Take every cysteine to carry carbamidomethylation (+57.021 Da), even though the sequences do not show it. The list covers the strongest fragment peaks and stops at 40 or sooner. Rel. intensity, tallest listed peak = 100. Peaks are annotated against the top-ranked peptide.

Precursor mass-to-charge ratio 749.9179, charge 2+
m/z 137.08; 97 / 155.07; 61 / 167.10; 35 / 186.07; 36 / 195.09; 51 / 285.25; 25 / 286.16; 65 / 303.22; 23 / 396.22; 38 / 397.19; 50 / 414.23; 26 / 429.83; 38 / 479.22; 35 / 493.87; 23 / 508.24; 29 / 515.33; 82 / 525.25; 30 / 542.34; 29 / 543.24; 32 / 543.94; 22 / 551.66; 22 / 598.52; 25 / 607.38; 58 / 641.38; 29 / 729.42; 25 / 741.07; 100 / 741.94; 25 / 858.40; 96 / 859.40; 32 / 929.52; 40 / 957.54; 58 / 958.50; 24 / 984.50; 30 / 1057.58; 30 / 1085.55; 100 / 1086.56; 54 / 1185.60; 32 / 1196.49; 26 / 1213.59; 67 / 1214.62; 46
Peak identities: y1 at 155.07; y2 at 286.16; y3 at 414.23; y4 at 542.34; y5 at 641.38; y8 at 984.50; y10 at 1196.49; b2 at 303.22; b4 at 515.33; b6 at 729.42; b7 at 858.40; b7²⁺ at 429.83; b8 at 957.54; b8²⁺ at 479.22; b9 at 1085.55; b9²⁺ at 543.24; b10 at 1213.59; b10²⁺ at 607.38; y1-H2O at 137.08; y3-H2O at 396.22; y3-NH3 at 397.19; y4-NH3 at 525.25; b2-H2O at 285.25; a9 at 1057.58; precursor-H2O²⁺ at 741.07; b7+i at 859.40; b8+i at 958.50; b9+i at 1086.56; b10+i at 1214.62
Call: R(+10.01)K(+8.01)PDTIEVQQMK(+8.01)
P(correct): 0.99
Chemical formula: C44[13C]18H109N11[15N]8O20S
Theoretical neutral mass: 1497.8184 Da
Matched intensity: 80%
Backbone bonds with an ion: 8 of 11
Measured neutral mass: 1497.821 Da

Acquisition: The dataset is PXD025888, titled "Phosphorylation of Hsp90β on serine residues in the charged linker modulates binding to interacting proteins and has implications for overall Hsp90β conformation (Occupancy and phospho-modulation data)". Source organism: Homo sapiens. These spectra were measured on Orbitrap Fusion. MS2 resolution: low (0.5 m/z tolerance).